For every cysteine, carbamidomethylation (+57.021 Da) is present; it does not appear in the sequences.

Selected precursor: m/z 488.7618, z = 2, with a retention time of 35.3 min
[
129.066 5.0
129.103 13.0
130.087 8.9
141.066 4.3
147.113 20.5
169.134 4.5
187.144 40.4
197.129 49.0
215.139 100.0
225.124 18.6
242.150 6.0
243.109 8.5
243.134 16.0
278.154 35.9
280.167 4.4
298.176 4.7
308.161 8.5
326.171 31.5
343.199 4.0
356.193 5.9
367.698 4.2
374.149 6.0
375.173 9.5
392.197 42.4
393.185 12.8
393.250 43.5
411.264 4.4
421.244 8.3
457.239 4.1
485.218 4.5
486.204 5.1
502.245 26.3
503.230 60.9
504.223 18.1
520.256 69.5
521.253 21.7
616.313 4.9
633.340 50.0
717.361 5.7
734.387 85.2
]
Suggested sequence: ELTLQNMK [99%]
Precursor mass error: +3.2 ppm
Protein: Gamma-2-syntrophin (SNTG2, Q9NY99)
Location: 278-285
Stretches of unproven order: E1-L2
Interpreted peaks: 129.103 [y1-H2O], 130.087 [y1-NH3], 147.113 [y1], 215.139 [a2], 225.124 [b2-H2O], 242.150 [int LQ], 243.109 [int QN], 243.134 [b2], 278.154 [y2], 326.171 [b3-H2O], 343.199 [int TLQ], 356.193 [int LQN], 367.698 [y6²⁺], 374.149 [int QNM], 375.173 [y3-NH3], 392.197 [y3], 457.239 [int TLQN], 502.245 [y4-H2O], 503.230 [y4-NH3], 520.256 [y4], 616.313 [y5-NH3], 633.340 [y5], 717.361 [y6-NH3], 734.387 [y6]

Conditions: Sample species: Homo sapiens. Proteins were digested with trypsin. Precursor fragmentation: HCD.